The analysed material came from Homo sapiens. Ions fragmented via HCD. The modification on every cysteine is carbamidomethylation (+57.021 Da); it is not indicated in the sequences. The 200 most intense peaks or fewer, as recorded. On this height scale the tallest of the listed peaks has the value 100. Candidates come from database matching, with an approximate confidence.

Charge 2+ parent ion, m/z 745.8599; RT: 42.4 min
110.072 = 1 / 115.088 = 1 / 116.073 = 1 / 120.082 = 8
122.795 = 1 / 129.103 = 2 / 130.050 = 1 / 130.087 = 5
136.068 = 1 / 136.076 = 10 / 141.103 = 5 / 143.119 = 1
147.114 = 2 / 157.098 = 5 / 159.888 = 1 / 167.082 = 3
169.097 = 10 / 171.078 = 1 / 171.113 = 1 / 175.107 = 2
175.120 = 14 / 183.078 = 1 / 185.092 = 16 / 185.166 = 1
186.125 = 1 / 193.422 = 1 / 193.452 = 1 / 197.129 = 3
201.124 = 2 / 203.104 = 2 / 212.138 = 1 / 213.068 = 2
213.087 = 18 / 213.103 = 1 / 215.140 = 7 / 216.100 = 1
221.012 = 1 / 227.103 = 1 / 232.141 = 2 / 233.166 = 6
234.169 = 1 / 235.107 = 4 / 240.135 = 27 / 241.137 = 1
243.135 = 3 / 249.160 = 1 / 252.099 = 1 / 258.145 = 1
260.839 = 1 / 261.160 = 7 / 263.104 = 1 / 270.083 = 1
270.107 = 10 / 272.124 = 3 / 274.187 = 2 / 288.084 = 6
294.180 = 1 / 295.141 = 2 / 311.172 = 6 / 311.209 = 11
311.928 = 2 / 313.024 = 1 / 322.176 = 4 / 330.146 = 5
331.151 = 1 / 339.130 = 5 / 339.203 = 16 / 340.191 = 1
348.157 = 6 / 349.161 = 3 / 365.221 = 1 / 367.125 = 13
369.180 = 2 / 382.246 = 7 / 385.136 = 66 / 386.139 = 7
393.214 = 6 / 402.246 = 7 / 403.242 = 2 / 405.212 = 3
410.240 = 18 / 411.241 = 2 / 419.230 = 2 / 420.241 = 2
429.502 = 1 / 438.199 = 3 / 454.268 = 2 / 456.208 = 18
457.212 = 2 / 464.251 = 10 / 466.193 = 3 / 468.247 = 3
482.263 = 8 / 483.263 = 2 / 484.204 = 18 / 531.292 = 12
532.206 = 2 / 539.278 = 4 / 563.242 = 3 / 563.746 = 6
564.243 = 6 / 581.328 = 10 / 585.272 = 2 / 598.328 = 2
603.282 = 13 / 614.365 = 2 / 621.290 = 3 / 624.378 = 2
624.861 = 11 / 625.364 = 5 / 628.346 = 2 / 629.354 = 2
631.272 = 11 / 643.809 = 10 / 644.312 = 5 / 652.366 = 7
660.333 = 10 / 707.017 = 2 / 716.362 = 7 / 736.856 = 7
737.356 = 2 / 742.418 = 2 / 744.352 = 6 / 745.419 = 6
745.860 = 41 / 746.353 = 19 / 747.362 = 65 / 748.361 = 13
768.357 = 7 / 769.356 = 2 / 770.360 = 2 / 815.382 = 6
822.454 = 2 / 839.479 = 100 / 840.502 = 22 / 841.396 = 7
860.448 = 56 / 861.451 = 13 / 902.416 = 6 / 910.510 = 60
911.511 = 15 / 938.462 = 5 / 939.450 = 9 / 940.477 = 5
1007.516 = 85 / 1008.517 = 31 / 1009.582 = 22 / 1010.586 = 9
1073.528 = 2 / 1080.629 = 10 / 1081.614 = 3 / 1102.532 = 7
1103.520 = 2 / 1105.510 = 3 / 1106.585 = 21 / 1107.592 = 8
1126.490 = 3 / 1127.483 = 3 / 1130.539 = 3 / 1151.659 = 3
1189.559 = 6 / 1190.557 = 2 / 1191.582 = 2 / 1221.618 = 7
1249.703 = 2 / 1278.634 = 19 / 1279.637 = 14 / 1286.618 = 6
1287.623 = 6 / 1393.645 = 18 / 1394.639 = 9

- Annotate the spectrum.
  y1 +R (175.12), y2 +V (274.19), y3 +Q (402.25), y4 +E (531.29), y5 +E (660.33), y7 +LS (860.45), y8 +F (1007.52), y9 +V (1106.59), y10 +D (1221.62), y11 +G (1278.63), b2 +PD (213.09), b3 +G (270.11), b4 +D (385.14), b5 +V (484.20), b6 +F (631.27), b3-H2O (252.10), b4-H2O (367.13), b5-H2O (466.19), a2 (185.09), a5 (456.21), a6 (603.28), prec-H2O++ (736.86), prec++ (745.86), internal-GDV (272.12), internal-DGD (288.08), imm. F (120.08), b4 iso1 (386.14), a5 iso1 (457.21), prec-H2O++ iso1 (737.36), y7 iso1 (861.45), y8 iso1 (1008.52), y9 iso1 (1107.59), y11 iso1 (1279.64)

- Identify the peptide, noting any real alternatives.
  PDGDVFLSEEQVR
Est. probability: 99%

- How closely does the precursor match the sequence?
  Referenced to the computed m/z of 745.8597, the error is +0.2 ppm.

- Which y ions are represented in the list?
  y1, y2, y3, y4, y5, y7, y8, y9, y10 and y11.

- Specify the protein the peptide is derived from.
  NAD-dependent protein lipoamidase sirtuin-4, mitochondrial (SIRT4, Q9Y6E7), residues 201 to 213.